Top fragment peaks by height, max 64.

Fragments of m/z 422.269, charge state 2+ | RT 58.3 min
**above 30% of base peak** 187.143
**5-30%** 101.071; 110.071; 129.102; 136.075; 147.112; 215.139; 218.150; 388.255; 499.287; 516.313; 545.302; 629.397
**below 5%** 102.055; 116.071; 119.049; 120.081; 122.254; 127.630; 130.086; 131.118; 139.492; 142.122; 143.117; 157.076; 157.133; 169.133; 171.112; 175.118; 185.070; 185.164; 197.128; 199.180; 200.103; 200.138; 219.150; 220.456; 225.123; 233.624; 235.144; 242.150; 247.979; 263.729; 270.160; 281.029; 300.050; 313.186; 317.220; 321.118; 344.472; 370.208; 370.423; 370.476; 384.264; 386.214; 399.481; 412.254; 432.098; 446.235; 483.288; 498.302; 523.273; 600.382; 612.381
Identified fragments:
ion	m/z
imm. Q	101.07
y1-18	129.10
y1-17	130.09
int AV-28	143.12
y1	147.11
int AV	171.11
a2	187.14
b2-18	197.13
int QA	200.10
y2-18	200.14
b2	215.14
y2	218.15
int IQ	242.15
int IQA	313.19
y3	317.22
int QAVA	370.21
y4	388.26
int IQAV	412.25
y5-17	499.29
y5	516.31
y6	629.40
Ranking: {"TLIQAVAK": "near certain"}
PTMs: none
Matched intensity: 68%
Bonds covered: 6 of 7
Source protein: Alanine--tRNA ligase (alaS, Q8X3W8)
Precursor neutral mass: 842.523 Da
Order taken from the database: T1-L2

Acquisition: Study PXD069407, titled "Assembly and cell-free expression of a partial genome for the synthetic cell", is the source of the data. Sample conditions: material: cell-free expression reaction (PURE system); time: 16 h at 37 °C; extract: tryptic digest. Protease for the digest: trypsin. Spectra from Q Exactive.